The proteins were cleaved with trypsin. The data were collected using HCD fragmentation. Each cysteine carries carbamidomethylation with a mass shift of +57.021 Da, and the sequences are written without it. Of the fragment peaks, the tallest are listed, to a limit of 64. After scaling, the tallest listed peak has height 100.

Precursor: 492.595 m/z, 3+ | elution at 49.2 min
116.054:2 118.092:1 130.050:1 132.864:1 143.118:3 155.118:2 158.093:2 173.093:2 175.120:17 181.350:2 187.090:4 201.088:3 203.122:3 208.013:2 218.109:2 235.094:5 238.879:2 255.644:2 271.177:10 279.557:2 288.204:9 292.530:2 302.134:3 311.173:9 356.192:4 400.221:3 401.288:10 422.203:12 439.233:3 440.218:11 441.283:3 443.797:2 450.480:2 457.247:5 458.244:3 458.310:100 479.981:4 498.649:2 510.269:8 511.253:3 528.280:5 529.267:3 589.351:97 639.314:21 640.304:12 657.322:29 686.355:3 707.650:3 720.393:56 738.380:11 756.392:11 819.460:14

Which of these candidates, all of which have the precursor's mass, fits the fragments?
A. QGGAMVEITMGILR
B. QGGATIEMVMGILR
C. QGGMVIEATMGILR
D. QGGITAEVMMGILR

D: QGGITAEVMMGILR. Looking at matched b and y ions, we get 5 for A, 8 for B, 5 for C and 13 for D.

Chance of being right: 0.99
Identified fragments: 175.120 (y1) | 288.204 (y2) | 401.288 (y3) | 458.310 (y4) | 589.351 (y5) | 720.393 (y6) | 819.460 (y7) | 510.269 (y9²⁺) | 356.192 (b4) | 457.247 (b5) | 528.280 (b6) | 657.322 (b7) | 756.392 (b8) | 271.177 (y2-NH3) | 441.283 (y4-NH3) | 439.233 (b5-H2O) | 440.218 (b5-NH3) | 511.253 (b6-NH3) | 639.314 (b7-H2O) | 738.380 (b8-H2O) | 158.093 (a2) | 173.093 (internal TA) | 201.088 (internal AE) | 302.134 (internal TAE)